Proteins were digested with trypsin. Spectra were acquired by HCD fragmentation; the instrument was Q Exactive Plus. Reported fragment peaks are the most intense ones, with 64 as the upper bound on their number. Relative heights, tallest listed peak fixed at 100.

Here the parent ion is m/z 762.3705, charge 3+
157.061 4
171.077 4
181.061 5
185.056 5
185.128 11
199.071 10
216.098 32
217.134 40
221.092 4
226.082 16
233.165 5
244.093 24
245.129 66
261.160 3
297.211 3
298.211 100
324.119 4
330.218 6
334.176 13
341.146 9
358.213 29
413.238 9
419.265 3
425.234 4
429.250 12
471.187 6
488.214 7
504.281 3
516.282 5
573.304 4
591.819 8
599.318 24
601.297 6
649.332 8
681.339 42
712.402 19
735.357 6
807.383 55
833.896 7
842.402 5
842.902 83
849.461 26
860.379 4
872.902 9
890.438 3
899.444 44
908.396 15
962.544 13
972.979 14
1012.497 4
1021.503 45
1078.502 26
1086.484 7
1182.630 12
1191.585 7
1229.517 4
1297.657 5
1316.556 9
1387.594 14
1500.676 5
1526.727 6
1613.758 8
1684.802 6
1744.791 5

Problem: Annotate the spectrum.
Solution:
185.13: y1 +R(+10)
298.21: y2 +L
413.24: y3 +D
599.32: y4 +W
712.40: y5 +I
849.46: y6 +H
425.23: y6++
962.54: y7 +L
1182.63: y9 +GY
591.82: y9++
1297.66: y10 +D
649.33: y10++
735.36: y12++ +GD
1526.73: y13 +G
1613.76: y14 +S
807.38: y14++
1684.80: y15 +A
842.90: y15++
899.44: y16++ +I
972.98: y17++ +F
1021.50: y18++ +P
681.34: y18+++
244.09: b2 +NE
341.15: b3 +P
488.21: b4 +F
601.30: b5 +I
833.90: y15-H2O++
890.44: y16-H2O++
1012.50: y18-H2O++
226.08: b2-H2O
324.12: b3-NH3
471.19: b4-NH3
216.10: a2
573.30: a5
217.13: int. PF-CO
221.09: int. GY
233.17: int. FI-CO
245.13: int. PF
261.16: int. FI
334.18: int. GYL
358.21: int. PFI
429.25: int. PFIA
516.28: int. PFIAS

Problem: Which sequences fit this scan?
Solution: NEPFIASGGDDGYLHIWDLR(+10)
Certainty: 99%